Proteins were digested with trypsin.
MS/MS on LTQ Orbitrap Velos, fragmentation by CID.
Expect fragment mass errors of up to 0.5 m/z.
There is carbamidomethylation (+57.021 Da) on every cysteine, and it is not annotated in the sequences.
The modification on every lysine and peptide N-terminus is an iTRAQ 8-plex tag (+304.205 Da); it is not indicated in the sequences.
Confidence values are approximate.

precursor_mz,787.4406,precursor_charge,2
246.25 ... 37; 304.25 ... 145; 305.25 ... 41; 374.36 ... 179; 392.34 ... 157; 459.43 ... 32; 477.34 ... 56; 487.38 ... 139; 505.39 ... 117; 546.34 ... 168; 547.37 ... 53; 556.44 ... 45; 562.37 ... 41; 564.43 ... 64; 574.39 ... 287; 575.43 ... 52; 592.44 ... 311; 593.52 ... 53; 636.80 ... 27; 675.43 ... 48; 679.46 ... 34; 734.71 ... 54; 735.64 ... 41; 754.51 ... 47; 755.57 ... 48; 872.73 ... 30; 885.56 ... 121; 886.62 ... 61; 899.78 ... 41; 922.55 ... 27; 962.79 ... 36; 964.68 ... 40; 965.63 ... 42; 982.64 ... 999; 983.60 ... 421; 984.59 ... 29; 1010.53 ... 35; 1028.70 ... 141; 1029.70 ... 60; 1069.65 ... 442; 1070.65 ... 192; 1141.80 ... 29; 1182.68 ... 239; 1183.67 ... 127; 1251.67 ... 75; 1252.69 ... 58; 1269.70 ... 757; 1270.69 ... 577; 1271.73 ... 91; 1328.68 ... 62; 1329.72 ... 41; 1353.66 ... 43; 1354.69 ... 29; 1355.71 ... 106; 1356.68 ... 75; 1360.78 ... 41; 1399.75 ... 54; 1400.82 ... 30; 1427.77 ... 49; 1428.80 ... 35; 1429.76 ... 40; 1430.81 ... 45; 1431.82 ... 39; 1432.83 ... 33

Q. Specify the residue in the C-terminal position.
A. That is arginine (R).

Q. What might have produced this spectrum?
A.
1. SLSPPLELEER 99%

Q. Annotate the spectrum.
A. y2 at 304.25 | y4 at 546.34 | y5 at 675.43 | y7 at 885.56 | y8 at 982.64 | y9 at 1069.65 | y10 at 1182.68 | b1 at 392.34 | b2 at 505.39 | b3 at 592.44 | b6 at 899.78 | b7 at 1028.70 | b8 at 1141.80 | b10 at 1399.75 | y8-18 at 964.68 | y8-17 at 965.63 | b2-18 at 487.38 | b3-18 at 574.39 | a2 at 477.34 | a3 at 564.43 | y4 isotope at 547.37 | b3 isotope at 593.52 | y7 isotope at 886.62 | y8 isotope at 983.60 | b7 isotope at 1029.70 | y9 isotope at 1070.65 | y10 isotope at 1183.67 | b10 isotope at 1400.82

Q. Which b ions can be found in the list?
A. b1, b2, b3, b6, b7, b8 and b10.